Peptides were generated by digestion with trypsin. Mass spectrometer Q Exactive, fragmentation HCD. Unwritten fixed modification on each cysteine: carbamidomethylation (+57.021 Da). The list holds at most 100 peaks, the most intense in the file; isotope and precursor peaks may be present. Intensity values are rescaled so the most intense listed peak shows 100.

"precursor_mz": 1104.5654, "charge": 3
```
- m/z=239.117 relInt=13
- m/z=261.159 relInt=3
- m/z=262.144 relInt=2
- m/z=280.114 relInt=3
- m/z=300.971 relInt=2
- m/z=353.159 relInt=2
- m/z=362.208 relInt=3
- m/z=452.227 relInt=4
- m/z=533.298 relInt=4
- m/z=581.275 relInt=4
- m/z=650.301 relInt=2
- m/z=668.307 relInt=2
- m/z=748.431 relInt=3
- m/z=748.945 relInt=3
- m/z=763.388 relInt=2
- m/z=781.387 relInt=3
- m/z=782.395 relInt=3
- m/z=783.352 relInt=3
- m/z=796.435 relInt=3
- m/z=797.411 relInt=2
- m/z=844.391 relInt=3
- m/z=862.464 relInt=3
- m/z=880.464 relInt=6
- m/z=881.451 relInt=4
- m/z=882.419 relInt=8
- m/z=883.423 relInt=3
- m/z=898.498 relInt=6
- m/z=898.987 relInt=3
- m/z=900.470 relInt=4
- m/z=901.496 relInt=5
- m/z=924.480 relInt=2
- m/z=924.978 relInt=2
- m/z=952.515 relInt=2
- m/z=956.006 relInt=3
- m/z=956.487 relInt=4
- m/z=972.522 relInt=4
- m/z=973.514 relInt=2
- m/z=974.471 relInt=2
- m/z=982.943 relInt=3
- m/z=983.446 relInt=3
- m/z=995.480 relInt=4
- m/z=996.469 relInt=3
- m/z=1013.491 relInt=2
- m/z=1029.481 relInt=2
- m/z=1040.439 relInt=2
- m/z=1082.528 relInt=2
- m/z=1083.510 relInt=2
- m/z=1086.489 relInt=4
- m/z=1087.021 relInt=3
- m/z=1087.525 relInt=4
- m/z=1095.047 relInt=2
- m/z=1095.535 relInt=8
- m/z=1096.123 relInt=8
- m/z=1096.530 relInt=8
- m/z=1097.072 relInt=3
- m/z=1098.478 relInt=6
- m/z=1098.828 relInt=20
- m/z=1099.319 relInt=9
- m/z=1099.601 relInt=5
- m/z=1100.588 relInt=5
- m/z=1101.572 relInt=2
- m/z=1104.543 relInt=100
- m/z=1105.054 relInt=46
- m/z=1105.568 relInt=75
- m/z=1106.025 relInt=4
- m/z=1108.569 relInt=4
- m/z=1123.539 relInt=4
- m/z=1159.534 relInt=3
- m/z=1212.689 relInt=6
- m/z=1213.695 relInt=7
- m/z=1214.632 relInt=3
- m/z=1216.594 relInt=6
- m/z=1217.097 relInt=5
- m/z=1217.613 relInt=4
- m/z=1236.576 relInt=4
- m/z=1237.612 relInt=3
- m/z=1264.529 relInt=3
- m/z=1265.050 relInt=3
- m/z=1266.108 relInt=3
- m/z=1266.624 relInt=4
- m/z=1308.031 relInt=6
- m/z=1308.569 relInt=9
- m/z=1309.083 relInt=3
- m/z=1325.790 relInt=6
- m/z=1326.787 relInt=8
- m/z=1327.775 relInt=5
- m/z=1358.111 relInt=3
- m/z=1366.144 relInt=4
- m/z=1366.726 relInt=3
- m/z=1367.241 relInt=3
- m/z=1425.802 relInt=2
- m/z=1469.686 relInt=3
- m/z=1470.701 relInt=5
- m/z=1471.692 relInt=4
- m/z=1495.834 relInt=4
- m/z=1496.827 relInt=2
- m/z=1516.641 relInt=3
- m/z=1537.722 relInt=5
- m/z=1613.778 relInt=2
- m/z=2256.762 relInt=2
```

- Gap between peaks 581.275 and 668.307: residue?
  The residue mass of serine (S) is 87.032, which matches the gap of 87.032.

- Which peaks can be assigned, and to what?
  - b(2)+, 239.117
- y(11)+ isotope, 1326.787
- y(10)+ isotope, 1213.695
- b(8)+, 880.464
- y(10)+, 1212.689
- y(11)+, 1325.790
- y(21)++, 1216.594
- y(16)++, 898.498
- y(9)+, 1099.601
- y(21)++ isotope, 1217.097
- b(4)+, 452.227
- b(5)+, 581.275
- b(10)+, 1123.539
- y(22)++, 1266.108
- y(2)+, 261.159
- y(7)+, 796.435
- y(3)+, 362.208
- y(17)++, 956.006
- b(7)+, 781.387
- y(13)++, 748.431
- b(13)+, 1516.641
- b(7)+ isotope, 782.395
- y(8)+, 952.515
- y(19)++, 1095.047
- b(3)+, 353.159
- b(6)+, 668.307
- b(7)-H2O+, 763.388
- b(6)-H2O+, 650.301

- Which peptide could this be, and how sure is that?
  HTNVESLVNEYDDNGEGIILFRPSHLTNK [very high, 99%]

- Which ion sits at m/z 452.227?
  mz=452.227; ion=b(4)+; description=the first 4 residues (HTNV), charge 1+

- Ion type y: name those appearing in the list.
  y2, y3, y7, y8, y9, y10, y11, y13, y16, y17, y19, y21 and y22.

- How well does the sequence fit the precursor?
  Calculated m/z 1104.5479 implies an error of +15.9 ppm.